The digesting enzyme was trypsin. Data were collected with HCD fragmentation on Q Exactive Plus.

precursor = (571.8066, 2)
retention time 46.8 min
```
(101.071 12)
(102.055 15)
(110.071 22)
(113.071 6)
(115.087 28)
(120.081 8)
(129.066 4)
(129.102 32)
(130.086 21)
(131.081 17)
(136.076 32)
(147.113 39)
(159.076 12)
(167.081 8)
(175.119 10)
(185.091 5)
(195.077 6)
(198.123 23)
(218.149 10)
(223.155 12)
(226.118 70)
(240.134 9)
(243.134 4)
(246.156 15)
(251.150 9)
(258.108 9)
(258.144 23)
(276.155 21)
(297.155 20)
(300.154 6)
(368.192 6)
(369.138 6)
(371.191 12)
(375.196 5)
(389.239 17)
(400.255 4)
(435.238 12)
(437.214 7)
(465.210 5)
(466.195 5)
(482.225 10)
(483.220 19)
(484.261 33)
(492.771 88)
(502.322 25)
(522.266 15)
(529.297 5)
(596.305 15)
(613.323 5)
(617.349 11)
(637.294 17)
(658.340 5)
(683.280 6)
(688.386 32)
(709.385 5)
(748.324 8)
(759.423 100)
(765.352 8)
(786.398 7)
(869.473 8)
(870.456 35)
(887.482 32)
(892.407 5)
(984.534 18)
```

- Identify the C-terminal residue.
  Lysine, K.

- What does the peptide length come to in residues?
  Number of residues: 11.

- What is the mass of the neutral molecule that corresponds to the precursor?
  First m/z − 1.00728, then × 2: 1141.599 Da.

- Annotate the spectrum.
  Q immonium = 101.071, E immonium = 102.055, y1-H2O = 129.102, y1-NH3 = 130.086, a2 = 131.081, y1 = 147.113, b2 = 159.076, internal-SP-H2O = 167.081, internal-SP = 185.091, internal-PQ-CO = 198.123, internal-PQ = 226.118, internal-LE = 243.134, internal-AAD = 258.108, y2-H2O = 258.144, y2 = 276.155, internal-PQA = 297.155, internal-ADL = 300.154, internal-PQAA = 368.192, internal-AADL = 371.191, y3 = 389.239, y8-H2O++ = 435.238, b5-H2O = 437.214, internal-PQAAD = 483.220, y9-NH3++ = 484.261, y9++ = 492.771, y4 = 502.322, internal-PQAADL = 596.305, y5 = 617.349, y6 = 688.386, y7 = 759.423, y8-H2O = 869.473, y8-NH3 = 870.456, y8 = 887.482, y9 = 984.534

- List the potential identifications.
  ASPQAADLLEK, 99%
Further peaks fit a co-eluting peptide: KSLAEEQYQDFEAR, 3+, precursor 571.94. Ions: y1 = 175.119, y2 = 246.156, y3 = 375.196, b4 = 400.255, y4 = 522.266, b5 = 529.297, y5 = 637.294, b6 = 658.340, y6 = 765.352, b7 = 786.398